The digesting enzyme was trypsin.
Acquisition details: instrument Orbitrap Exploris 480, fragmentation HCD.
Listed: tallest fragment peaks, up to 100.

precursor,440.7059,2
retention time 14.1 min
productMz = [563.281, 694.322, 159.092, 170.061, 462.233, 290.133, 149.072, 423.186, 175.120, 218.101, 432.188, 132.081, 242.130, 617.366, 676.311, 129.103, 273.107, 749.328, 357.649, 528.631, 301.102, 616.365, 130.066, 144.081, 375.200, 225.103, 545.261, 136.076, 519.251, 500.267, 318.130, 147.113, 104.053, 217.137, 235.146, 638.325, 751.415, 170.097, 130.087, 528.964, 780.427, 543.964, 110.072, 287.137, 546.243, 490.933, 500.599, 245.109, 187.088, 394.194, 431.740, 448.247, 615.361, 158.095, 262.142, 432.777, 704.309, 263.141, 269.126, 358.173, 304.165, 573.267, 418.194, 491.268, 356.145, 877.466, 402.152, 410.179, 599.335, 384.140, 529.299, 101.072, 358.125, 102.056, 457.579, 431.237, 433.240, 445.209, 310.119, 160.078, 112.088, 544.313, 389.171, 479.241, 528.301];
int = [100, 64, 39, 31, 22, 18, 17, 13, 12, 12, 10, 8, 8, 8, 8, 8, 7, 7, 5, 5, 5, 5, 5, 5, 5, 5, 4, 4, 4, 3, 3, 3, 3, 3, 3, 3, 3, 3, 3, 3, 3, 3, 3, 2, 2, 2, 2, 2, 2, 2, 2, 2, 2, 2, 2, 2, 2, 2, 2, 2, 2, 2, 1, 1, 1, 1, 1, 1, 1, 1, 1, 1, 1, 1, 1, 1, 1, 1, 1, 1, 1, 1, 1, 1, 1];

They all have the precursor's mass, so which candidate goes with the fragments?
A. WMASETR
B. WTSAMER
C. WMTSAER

C = WMTSAER.

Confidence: 0.99
Marked peaks: y5 563.281, y6 694.322, imm W 159.092, y4 462.233, a2 290.133, y1 175.120, p-NH3++ 432.188, y6-H2O 676.311, y3 375.200, b2 318.130, imm M 104.053, y2-NH3 287.137, y1-NH3 158.095, y3-NH3 358.173, y2 304.165, imm E 102.056, y4-NH3 445.209, imm R-NH3 112.088, internal-TSAE 389.171